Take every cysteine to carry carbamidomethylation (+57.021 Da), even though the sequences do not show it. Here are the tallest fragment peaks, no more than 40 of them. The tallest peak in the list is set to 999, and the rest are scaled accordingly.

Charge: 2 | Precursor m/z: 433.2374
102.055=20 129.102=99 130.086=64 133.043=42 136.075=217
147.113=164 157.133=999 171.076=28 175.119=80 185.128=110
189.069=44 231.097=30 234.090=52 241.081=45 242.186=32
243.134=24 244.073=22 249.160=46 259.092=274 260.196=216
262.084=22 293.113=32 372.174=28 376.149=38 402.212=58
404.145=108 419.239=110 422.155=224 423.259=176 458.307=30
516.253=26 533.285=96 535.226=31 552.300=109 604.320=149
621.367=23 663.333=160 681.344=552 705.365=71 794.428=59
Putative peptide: AIEEYLK [almost certain]
Modified residues: none | Formula: C40H64N8O13 | Theoretical neutral mass: 864.4593 Da | Precursor error: +1.1 ppm | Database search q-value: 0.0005 | Measured neutral mass: 864.460 Da | Residues whose order the peaks leave open: none
Marked peaks:
102.055=20(E immonium) 129.102=99(y1-H2O) 130.086=64(y1-NH3) 133.043=42(none) 136.075=217(Y immonium)
147.113=164(y1) 157.133=999(a2) 171.076=28(none) 175.119=80(none) 185.128=110(b2)
189.069=44(none) 231.097=30(internal-EE-CO) 234.090=52(none) 241.081=45(internal-EE-H2O) 242.186=32(y2-H2O)
243.134=24(internal-IE) 244.073=22(none) 249.160=46(none) 259.092=274(internal-EE) 260.196=216(y2)
262.084=22(none) 293.113=32(internal-EY) 372.174=28(internal-IEE) 376.149=38(none) 402.212=58(none)
404.145=108(internal-EEY-H2O) 419.239=110(none) 422.155=224(internal-EEY) 423.259=176(y3) 458.307=30(none)
516.253=26(none) 533.285=96(none) 535.226=31(none) 552.300=109(y4) 604.320=149(none)
621.367=23(none) 663.333=160(y5-H2O) 681.344=552(y5) 705.365=71(none) 794.428=59(y6)

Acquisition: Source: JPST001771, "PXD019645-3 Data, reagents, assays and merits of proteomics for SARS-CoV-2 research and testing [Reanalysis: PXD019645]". Cell lysates digested, peptides fractionated into many fractions (possibly stable isotope labelled), analysed by LC-MS/MS on an Orbitrap Fusion Lumos; reanalysed with MaxQuant. Sample conditions: material: cells. Digested with trypsin. Data acquired on Orbitrap Fusion Lumos.